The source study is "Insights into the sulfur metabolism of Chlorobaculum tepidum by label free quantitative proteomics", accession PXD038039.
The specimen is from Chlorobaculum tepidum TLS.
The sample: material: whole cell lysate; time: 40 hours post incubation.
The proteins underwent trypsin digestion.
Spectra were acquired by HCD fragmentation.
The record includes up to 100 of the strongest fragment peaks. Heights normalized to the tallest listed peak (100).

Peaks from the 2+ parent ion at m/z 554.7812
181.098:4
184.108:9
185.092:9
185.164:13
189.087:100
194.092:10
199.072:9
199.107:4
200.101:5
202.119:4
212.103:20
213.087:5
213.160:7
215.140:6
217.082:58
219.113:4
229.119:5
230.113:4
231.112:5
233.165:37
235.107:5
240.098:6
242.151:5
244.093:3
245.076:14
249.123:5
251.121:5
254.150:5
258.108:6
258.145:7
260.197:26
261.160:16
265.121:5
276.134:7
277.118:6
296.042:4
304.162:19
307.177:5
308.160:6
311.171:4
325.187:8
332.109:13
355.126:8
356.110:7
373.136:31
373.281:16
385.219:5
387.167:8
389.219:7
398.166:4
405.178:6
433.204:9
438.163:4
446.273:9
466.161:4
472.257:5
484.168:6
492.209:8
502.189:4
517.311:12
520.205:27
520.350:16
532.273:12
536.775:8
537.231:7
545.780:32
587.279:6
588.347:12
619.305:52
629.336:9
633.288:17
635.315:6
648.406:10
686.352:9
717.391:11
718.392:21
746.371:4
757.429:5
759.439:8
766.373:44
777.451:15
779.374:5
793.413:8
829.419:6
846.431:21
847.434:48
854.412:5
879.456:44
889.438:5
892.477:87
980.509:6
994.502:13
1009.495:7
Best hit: SEDEQFLLK
Match confidence: near certain
Alternative assignments: n/a
PTMs: none; Theoretical neutral mass: 1107.5448 Da; Precursor mass error: +2.7 ppm; Share of listed intensity explained: 36%; Bond coverage: 6 of 8; Taxon: Chlorobaculum tepidum
Assigned peaks:
260.197	y2+
373.281	y3+
520.350	y4+
648.406	y5+
777.451	y6+
892.477	y7+
217.082	b2+
332.109	b3+
759.439	y6-H2O+
199.072	b2-H2O+
189.087	a2+
355.126	internal DEQ-H2O
373.136	internal DEQ
387.167	internal EQF-H2O
389.219	internal QFL
405.178	internal EQF
520.205	internal DEQF
Further peaks fit a co-eluting peptide: QTLFSVEER, charge 2, m/z 554.78; its peaks: b2+ 230.113, y2+ 304.162, y3+ 433.204, y4+ 532.273, y5+ 619.305, y6+ 766.373, y7+ 879.456, y8+ 980.509